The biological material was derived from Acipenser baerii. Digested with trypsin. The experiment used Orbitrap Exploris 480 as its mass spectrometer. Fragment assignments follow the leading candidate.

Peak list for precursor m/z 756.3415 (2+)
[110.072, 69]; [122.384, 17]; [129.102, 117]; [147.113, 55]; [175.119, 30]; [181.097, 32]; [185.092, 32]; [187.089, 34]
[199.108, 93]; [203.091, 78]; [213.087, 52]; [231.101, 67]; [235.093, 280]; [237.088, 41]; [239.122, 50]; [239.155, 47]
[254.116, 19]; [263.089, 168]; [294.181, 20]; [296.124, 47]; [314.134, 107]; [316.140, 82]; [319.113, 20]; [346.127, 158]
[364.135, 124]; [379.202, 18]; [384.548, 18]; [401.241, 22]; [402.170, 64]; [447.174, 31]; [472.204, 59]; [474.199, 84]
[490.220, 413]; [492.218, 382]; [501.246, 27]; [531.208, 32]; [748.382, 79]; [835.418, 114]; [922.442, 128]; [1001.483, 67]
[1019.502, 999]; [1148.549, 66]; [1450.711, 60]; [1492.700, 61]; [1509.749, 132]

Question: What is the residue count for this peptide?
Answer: 15 residues in total.

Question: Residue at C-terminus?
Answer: K = lysine.

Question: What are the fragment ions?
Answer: 147.113 [y1 +K], 748.382 [y8], 835.418 [y9 +S], 922.442 [y10 +S], 1019.502 [y11 +P], 1148.549 [y12 +E], 263.089 [b2 +C(+45.99)L], 364.135 [b3 +T], 129.102 [y1-18], 401.241 [y4-17], 1001.483 [y11-18], 501.246 [y11-18^2+], 346.127 [b3-18], 235.093 [a2], 185.092 [internal-PS], 296.124 [internal-EPS-18], 314.134 [internal-EPS], 531.208 [internal-PSSGSD]

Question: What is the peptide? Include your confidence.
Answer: C(+45.99)LTEPSSGSDAASIK
Confidence: 0.99

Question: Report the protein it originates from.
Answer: Very long-chain specific acyl-CoA dehydrogenase, mitochondrial (ACADVL, A0AAD8CLM6, Acipenser oxyrinchus), residues 219 to 233.

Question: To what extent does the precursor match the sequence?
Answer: m/z (calc) = 756.3394; error = +2.7 ppm.

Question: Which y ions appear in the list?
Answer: y1, y8, y9, y10, y11 and y12.